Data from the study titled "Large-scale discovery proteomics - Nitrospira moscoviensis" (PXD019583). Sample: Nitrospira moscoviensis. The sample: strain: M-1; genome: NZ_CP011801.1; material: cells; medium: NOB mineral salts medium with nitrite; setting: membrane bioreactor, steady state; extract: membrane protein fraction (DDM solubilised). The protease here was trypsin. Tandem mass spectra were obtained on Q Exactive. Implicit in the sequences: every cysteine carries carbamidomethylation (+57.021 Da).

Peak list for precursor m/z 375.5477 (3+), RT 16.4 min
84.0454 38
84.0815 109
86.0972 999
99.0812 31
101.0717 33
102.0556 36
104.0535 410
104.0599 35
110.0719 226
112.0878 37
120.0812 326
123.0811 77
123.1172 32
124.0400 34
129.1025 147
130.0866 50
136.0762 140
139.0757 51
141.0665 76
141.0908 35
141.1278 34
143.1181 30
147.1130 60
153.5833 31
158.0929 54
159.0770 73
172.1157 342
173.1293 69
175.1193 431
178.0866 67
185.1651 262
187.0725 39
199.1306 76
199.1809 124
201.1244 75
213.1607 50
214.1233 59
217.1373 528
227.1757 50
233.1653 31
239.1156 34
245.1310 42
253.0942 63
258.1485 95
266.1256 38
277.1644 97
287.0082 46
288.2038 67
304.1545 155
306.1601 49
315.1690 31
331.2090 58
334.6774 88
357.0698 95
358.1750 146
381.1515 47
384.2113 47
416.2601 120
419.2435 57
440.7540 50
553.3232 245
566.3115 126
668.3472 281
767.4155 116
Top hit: MILVDHQIR
Estimated confidence: 99%
PTMs: none
Chemical formula: C49H85N15O13S
Calculated mass: 1123.6172 Da
Mass error: +3.6 ppm
Cleavages seen: 7 of 8
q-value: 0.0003
From protein: Putative dCTP deaminase (NITMOv2_3786, A0A0K2GHR9)
Protein positions: 1-9
Organism: Nitrospira moscoviensis
Measured neutral mass: 1123.621 Da
Order not shown by the fragments: M1-I2
Explained peaks: 86.0972 [imm. L/I], 217.1373 [a2], 175.1193 [y1], 104.0535 [imm. M], 668.3472 [y5], 185.1651 [internal LV-CO], 553.3232 [y4], 110.0719 [imm. H], 199.1809 [internal IL-CO], 416.2601 [y3], 767.4155 [y6], 277.1644 [y4²⁺], 334.6774 [y5²⁺], 288.2038 [y2], 253.0942 [internal DH], 158.0929 [y1-NH3], 440.7540 [y7²⁺], 213.1607 [internal LV], 227.1757 [internal IL], 384.2113 [y6²⁺], 381.1515 [internal DHQ], 245.1310 [b2], 84.0454 [imm. Q-NH3], 266.1256 [internal HQ], 112.0878 [imm. R-NH3], 101.0717 [imm. Q]